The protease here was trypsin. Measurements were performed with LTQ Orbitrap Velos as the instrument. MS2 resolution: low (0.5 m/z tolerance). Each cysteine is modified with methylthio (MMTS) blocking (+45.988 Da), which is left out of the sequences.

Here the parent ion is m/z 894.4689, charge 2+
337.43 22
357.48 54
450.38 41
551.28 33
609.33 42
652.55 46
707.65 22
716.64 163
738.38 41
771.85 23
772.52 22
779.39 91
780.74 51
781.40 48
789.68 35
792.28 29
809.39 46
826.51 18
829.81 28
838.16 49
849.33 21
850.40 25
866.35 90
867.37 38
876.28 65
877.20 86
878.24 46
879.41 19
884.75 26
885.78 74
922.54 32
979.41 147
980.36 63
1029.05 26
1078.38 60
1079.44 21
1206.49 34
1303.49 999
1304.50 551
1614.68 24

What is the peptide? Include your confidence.
INEKPQVIQEYEAAR
Estimated confidence: very strong

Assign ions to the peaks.
609.33 y5, 738.38 y6, 866.35 y7, 979.41 y8, 1078.38 y9, 1206.49 y10, 1303.49 y11, 652.55 y11(2+), 716.64 y12(2+), 838.16 y14(2+), 809.39 b7, 922.54 b8, 849.33 y7-NH3, 792.28 b7-NH3, 867.37 y7 M+1, 980.36 y8 M+1, 1079.44 y9 M+1, 1304.50 y11 M+1

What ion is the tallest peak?
The peak at m/z 1303.49 is assigned to y11, which represents the last 11 residues (PQVIQEYEAAR), charge 1+.